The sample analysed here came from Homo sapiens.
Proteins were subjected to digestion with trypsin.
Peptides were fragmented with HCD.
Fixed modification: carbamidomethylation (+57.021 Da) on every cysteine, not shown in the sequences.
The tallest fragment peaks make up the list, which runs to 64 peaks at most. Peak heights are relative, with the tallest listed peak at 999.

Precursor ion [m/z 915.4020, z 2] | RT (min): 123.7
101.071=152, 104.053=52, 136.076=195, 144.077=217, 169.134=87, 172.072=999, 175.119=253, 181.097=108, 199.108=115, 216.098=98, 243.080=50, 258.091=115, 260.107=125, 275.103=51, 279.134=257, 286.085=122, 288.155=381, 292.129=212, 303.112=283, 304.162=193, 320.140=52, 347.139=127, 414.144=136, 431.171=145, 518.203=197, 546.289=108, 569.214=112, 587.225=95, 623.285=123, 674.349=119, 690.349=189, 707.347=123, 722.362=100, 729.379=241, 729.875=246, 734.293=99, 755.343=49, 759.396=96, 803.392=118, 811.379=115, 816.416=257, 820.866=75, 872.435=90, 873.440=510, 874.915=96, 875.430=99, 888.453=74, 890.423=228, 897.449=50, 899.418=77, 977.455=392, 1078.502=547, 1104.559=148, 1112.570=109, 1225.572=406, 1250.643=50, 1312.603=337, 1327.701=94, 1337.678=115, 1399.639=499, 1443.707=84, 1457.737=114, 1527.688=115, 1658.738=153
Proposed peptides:
1. (carb)-QMQSSFTSSEQELER 0.99
Precursor mass error: -0.2 ppm | Matched intensity: 57% | Protein match: Kinectin (KTN1, Q86UP2) | Protein positions: 1177-1191 | Neutral mass: 1828.789 Da | Order not fixed by the main ion series: E12-L13
What each peak is: 172.072 -> b1 | 1078.502 -> y9 | 1399.639 -> y12 | 1225.572 -> y10 | 977.455 -> y8 | 1312.603 -> y11 | 303.112 -> b2 | 175.119 -> y1 | 890.423 -> y7 | 144.077 -> a1 | 518.203 -> b4 | 304.162 -> y2 | 1658.738 -> y14 | 101.071 -> immonium Q | 431.171 -> b3 | 414.144 -> b3-NH3 | 347.139 -> MQS internal | 260.107 -> MQ internal | 286.085 -> b2-NH3 | 674.349 -> y5 | 803.392 -> y6 | 1527.688 -> y13 | 546.289 -> y4 | 734.293 -> b6-H2O | 216.098 -> QS internal | 587.225 -> b5-H2O | 820.866 -> y14-H2O^2 | 104.053 -> immonium M | 755.343 -> y13-H2O^2